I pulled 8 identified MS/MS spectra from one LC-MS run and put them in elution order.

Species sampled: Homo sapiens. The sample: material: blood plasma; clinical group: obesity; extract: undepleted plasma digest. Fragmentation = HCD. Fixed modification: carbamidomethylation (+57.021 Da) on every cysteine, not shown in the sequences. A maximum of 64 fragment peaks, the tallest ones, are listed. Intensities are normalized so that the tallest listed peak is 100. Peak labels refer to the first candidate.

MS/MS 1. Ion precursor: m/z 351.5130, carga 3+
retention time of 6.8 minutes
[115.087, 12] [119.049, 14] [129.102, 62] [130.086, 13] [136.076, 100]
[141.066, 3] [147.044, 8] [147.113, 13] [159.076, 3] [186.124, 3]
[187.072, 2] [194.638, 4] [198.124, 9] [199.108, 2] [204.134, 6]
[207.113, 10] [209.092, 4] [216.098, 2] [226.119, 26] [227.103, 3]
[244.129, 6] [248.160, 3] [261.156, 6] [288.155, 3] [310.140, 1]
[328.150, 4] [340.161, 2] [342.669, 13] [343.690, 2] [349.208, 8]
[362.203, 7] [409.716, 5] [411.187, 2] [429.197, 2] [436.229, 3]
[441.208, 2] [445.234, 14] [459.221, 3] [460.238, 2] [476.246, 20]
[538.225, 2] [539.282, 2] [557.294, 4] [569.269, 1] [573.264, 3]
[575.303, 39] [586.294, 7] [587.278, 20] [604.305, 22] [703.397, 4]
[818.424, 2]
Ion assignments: 147.113 is y1 +K, 248.160 is y2 +T, 349.208 is y3 +T, 575.303 is y5 +PE, 288.155 is y5^2, 703.397 is y6 +K, 818.424 is y7 +D, 409.716 is y7^2, 445.234 is y8^2 +A, 129.102 is y1-H2O, 130.086 is y1-NH3, 460.238 is y4-H2O, 557.294 is y5-H2O, 343.690 is y6-NH3^2, 436.229 is y8-H2O^2, 207.113 is a2, 159.076 is int. AD-CO, 187.072 is int. AD, 199.108 is int. PE-CO, 209.092 is int. PE-H2O, 227.103 is int. PE, 244.129 is int. DK, 310.140 is int. PET-H2O, 328.150 is int. PET, 429.197 is int. PETT, 136.076 is Y immonium
Putative peptide: YADKPETTK
Estimated probability: 99%
Error: -1.3 ppm
Observed mass: 1051.517 Da

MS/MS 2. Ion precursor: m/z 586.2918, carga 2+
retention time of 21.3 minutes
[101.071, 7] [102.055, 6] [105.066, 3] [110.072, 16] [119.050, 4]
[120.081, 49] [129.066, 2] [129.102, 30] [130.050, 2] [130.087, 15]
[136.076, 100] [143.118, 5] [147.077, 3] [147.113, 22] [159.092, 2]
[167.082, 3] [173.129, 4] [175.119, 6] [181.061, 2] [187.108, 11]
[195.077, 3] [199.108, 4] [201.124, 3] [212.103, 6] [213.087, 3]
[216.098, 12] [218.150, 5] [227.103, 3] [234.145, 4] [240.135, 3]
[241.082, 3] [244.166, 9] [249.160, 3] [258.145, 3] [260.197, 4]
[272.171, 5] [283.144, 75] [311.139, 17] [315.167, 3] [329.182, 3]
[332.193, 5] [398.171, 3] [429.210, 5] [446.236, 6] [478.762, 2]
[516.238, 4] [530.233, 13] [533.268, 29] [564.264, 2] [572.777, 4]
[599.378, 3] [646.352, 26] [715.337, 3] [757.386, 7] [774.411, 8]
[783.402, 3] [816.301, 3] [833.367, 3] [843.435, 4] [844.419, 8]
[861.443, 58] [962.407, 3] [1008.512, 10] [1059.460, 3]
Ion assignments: 147.113 is y1 +K, 218.150 is y2 +A, 332.193 is y3 +N, 446.236 is y4 +N, 533.268 is y5 +S, 646.352 is y6 +L, 774.411 is y7 +Q, 861.443 is y8 +S, 1008.512 is y9 +F, 311.139 is b2 +YF, 398.171 is b3 +S, 129.102 is y1-H2O, 130.087 is y1-NH3, 201.124 is y2-NH3, 315.167 is y3-NH3, 429.210 is y4-NH3, 516.238 is y5-NH3, 757.386 is y7-NH3, 843.435 is y8-H2O, 844.419 is y8-NH3, 283.144 is a2, 216.098 is int. SQ, 329.182 is int. SQL, 101.071 is Q immonium, 120.081 is F immonium, 136.076 is Y immonium
Putative peptide: YFSQLSNNAK
Estimated probability: 99%
Error: +1.8 ppm
Protein's organism: Homo sapiens
Observed mass: 1170.569 Da

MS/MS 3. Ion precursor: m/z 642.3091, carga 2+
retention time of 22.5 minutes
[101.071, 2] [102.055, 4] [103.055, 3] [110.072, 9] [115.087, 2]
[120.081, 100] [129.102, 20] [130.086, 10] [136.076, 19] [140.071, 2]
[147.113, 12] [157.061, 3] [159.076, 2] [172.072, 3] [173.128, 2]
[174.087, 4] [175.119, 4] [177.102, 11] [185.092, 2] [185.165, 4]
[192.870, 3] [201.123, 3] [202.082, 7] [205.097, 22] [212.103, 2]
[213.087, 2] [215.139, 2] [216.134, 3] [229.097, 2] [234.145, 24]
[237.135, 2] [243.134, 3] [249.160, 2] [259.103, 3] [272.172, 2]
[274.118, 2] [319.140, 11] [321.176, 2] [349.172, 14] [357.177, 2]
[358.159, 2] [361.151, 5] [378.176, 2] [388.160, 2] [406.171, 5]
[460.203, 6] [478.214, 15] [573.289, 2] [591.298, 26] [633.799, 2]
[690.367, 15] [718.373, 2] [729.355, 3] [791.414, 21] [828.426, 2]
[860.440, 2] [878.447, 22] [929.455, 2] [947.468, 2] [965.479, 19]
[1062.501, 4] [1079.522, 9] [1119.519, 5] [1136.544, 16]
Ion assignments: 147.113 is y1 +K, 234.145 is y2 +S, 349.172 is y3 +D, 478.214 is y4 +E, 591.298 is y5 +L, 690.367 is y6 +V, 791.414 is y7 +T, 878.447 is y8 +S, 965.479 is y9 +S, 1079.522 is y10 +N, 1136.544 is y11 +G, 205.097 is b2 +FG, 319.140 is b3 +N, 406.171 is b4 +S, 129.102 is y1-H2O, 130.086 is y1-NH3, 216.134 is y2-H2O, 460.203 is y4-H2O, 573.289 is y5-H2O, 860.440 is y8-H2O, 947.468 is y9-H2O, 1062.501 is y10-NH3, 1119.519 is y11-NH3, 388.160 is b4-H2O, 177.102 is a2, 378.176 is a4, 633.799 is precursor-NH3^2, 172.072 is int. GN, 173.128 is int. TV-CO, 174.087 is int. NS-CO, 201.123 is int. TV, 202.082 is int. NS, 215.139 is int. LE-CO, 243.134 is int. LE, 259.103 is int. GNS, 358.159 is int. LED, 102.055 is E immonium, 120.081 is F immonium
Putative peptide: FGNSSTVLEDSK
Estimated probability: 99%
Error: -0.4 ppm
Protein's organism: Homo sapiens
Observed mass: 1282.604 Da

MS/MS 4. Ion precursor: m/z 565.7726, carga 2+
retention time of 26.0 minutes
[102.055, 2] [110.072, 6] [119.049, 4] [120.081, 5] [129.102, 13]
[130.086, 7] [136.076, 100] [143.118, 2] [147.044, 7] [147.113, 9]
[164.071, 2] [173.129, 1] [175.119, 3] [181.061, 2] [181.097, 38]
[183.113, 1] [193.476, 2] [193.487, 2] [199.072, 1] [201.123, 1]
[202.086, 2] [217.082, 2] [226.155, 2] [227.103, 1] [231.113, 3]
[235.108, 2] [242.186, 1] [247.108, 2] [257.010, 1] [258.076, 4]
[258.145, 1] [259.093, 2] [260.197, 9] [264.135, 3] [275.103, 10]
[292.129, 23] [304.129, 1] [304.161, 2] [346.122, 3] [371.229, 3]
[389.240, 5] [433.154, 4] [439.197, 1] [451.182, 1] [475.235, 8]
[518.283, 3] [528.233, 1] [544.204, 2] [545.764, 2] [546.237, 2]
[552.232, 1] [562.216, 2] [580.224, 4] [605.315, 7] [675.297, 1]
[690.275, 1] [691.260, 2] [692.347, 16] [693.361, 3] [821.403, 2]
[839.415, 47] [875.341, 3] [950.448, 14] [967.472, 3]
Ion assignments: 147.113 is y1 +K, 260.197 is y2 +L, 389.240 is y3 +E, 518.283 is y4 +E, 605.315 is y5 +S, 692.347 is y6 +S, 839.415 is y7 +F, 967.472 is y8 +Q, 292.129 is b2 +YQ, 439.197 is b3 +F, 129.102 is y1-H2O, 130.086 is y1-NH3, 242.186 is y2-H2O, 371.229 is y3-H2O, 821.403 is y7-H2O, 950.448 is y8-NH3, 475.235 is y8-H2O^2, 275.103 is b2-NH3, 264.135 is a2, 199.072 is int. SE-H2O, 217.082 is int. SE, 235.108 is int. FS, 259.093 is int. EE, 346.122 is int. SEE, 433.154 is int. SSEE, 451.182 is int. FSSE, 102.055 is E immonium, 120.081 is F immonium, 136.076 is Y immonium
Putative peptide: YQFSSEELK
Estimated probability: 99%
Error: +1.3 ppm
Protein's organism: Homo sapiens
Observed mass: 1129.531 Da

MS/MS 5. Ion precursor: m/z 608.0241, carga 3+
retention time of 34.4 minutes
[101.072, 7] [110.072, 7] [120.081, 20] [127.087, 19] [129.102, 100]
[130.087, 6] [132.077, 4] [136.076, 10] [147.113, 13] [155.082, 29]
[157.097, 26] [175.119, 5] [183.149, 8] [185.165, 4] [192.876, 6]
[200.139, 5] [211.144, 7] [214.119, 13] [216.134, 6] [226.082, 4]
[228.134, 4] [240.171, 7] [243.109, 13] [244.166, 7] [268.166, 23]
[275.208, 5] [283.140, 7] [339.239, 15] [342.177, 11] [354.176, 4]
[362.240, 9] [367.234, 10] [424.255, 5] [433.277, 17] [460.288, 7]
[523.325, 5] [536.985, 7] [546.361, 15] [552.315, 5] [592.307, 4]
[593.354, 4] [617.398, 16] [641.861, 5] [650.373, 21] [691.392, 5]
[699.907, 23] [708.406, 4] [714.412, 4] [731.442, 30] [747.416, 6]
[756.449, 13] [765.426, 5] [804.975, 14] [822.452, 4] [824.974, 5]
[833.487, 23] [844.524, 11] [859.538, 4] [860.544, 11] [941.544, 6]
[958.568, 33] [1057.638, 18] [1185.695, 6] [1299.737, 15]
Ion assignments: 147.113 is y1 +K, 275.208 is y2 +K, 362.240 is y3 +S, 433.277 is y4 +A, 546.361 is y5 +L, 617.398 is y6 +A, 731.442 is y7 +N, 844.524 is y8 +I, 958.568 is y9 +N, 1057.638 is y10 +V, 1185.695 is y11 +Q, 593.354 is y11^2, 1299.737 is y12 +N, 650.373 is y12^2, 699.907 is y13^2 +V, 756.449 is y14^2 +L, 804.975 is y15^2 +P, 536.985 is y15^3, 833.487 is y16^2 +G, 157.097 is b2 +GV, 214.119 is b3 +G, 424.255 is b5 +PL, 523.325 is b6 +V, 765.426 is b8 +NQ, 130.087 is y1-NH3, 714.412 is y7-NH3, 941.544 is y9-NH3, 641.861 is y12-NH3^2, 691.392 is y13-NH3^2, 824.974 is y16-NH3^2, 747.416 is b8-H2O, 129.102 is a2, 127.087 is int. GP-CO, 155.082 is int. GP, 183.149 is int. PL-CO, 200.139 is int. QV-CO, 211.144 is int. PL, 216.134 is int. SK, 228.134 is int. QV, 243.109 is int. NQ, 268.166 is int. GPL, 342.177 is int. VNQ, 367.234 is int. VGPL, 552.315 is int. PLVNQ, 101.072 is Q immonium
Putative peptide: GVGPLVNQVNINALASKK
Estimated probability: 99%
Error: +1.8 ppm
Protein's organism: Homo sapiens
Observed mass: 1821.050 Da

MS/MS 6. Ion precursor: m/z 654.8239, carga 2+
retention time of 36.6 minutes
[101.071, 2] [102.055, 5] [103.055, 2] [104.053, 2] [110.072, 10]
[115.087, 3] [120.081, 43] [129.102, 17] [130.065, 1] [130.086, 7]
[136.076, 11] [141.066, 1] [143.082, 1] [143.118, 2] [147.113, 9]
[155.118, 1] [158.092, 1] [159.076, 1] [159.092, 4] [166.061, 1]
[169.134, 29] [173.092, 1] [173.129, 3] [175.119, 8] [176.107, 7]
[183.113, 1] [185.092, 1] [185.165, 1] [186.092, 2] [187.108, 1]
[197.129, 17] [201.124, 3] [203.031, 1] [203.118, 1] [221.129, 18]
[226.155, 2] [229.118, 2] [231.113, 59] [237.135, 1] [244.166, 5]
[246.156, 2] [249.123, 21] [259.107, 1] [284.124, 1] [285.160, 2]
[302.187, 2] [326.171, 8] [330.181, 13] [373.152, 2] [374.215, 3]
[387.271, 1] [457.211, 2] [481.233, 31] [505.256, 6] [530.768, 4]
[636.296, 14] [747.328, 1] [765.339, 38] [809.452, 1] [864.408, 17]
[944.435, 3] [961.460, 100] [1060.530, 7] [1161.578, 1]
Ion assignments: 175.119 is y1 +R, 246.156 is y2 +A, 374.215 is y3 +Q, 505.256 is y4 +M, 636.296 is y5 +M, 765.339 is y6 +E, 864.408 is y7 +V, 961.460 is y8 +P, 481.233 is y8^2, 1060.530 is y9 +V, 530.768 is y9^2, 1161.578 is y10 +T, 249.123 is b2 +FT, 158.092 is y1-NH3, 747.328 is y6-H2O, 944.435 is y8-NH3, 231.113 is b2-H2O, 330.181 is b3-H2O, 221.129 is a2, 169.134 is int. VP-CO, 173.129 is int. TV-CO, 183.113 is int. TV-H2O, 197.129 is int. VP, 201.124 is int. TV, 229.118 is int. VE, 326.171 is int. PVE, 457.211 is int. PVEM, 101.071 is Q immonium, 102.055 is E immonium, 104.053 is M immonium, 120.081 is F immonium
Putative peptide: FTVPVEMMQAR
Estimated probability: 99%
Error: -2.6 ppm
Protein's organism: Homo sapiens
Observed mass: 1307.633 Da

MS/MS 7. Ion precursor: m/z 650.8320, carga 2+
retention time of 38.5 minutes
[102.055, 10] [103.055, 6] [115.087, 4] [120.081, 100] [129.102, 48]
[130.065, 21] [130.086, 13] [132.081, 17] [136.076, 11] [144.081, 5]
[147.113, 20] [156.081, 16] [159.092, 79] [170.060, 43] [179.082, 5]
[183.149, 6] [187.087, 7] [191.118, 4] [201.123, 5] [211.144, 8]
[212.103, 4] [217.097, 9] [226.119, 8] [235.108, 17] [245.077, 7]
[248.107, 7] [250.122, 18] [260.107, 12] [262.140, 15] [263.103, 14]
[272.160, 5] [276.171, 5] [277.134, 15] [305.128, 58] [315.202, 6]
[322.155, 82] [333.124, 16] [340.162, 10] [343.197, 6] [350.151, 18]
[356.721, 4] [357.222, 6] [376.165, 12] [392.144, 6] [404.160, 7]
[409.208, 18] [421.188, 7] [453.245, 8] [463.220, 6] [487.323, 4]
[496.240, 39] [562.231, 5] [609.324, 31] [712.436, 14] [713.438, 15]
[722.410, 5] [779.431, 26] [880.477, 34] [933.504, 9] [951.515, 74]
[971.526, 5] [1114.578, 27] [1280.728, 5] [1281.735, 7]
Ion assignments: 147.113 is y1 +K, 262.140 is y2 +D, 409.208 is y3 +F, 496.240 is y4 +S, 609.324 is y5 +L, 722.410 is y6 +I, 779.431 is y7 +G, 880.477 is y8 +T, 951.515 is y9 +A, 1114.578 is y10 +Y, 350.151 is b2 +WY, 421.188 is b3 +A, 129.102 is y1-H2O, 130.086 is y1-NH3, 933.504 is y9-H2O, 322.155 is a2, 201.123 is int. LS, 235.108 is int. YA, 263.103 is int. FD, 272.160 is int. TGI, 343.197 is int. ATGI, 463.220 is int. LSFD, 120.081 is F immonium, 136.076 is Y immonium, 159.092 is W immonium
Putative peptide: WYATGILSFDK
Estimated probability: 99%
Error: -0.4 ppm
Protein's organism: Homo sapiens
Observed mass: 1299.649 Da

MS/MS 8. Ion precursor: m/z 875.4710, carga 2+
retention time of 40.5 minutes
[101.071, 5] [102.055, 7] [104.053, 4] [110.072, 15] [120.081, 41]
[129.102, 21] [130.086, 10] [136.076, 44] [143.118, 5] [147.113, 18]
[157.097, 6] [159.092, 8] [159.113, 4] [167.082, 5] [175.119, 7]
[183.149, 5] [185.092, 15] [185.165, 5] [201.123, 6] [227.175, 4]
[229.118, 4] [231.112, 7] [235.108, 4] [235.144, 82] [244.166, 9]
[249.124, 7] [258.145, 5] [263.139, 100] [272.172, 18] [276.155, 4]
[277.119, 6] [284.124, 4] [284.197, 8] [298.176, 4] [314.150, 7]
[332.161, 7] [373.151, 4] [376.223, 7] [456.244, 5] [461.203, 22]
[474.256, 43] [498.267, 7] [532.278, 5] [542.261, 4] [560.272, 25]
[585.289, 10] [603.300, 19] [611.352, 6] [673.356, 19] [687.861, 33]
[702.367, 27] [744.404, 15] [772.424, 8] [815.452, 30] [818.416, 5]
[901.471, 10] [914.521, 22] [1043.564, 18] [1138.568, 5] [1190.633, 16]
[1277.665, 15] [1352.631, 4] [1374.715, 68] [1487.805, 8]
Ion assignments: 147.113 is y1 +K, 276.155 is y2 +E, 474.256 is y4 +PT, 603.300 is y5 +E, 702.367 is y6 +V, 815.452 is y7 +I, 914.521 is y8 +V, 1043.564 is y9 +E, 1190.633 is y10 +F, 1277.665 is y11 +S, 1374.715 is y12 +P, 687.861 is y12^2, 1487.805 is y13 +L, 744.404 is y13^2, 263.139 is b2 +YV, 376.223 is b3 +L, 129.102 is y1-H2O, 130.086 is y1-NH3, 258.145 is y2-H2O, 456.244 is y4-H2O, 585.289 is y5-H2O, 818.416 is b7-H2O, 235.144 is a2, 157.097 is int. PS-CO, 167.082 is int. PS-H2O, 185.092 is int. PS, 201.123 is int. EV-CO, 229.118 is int. EV, 235.108 is int. SF, 249.124 is int. FE-CO, 277.119 is int. FE, 298.176 is int. LPS, 314.150 is int. PSF-H2O, 332.161 is int. PSF, 461.203 is int. PSFE, 560.272 is int. PSFEV, 673.356 is int. PSFEVI, 102.055 is E immonium, 120.081 is F immonium, 136.076 is Y immonium
Putative peptide: YVLPSFEVIVEPTEK
Estimated probability: 99%
Error: +2.2 ppm
Protein's organism: Homo sapiens
Observed mass: 1748.927 Da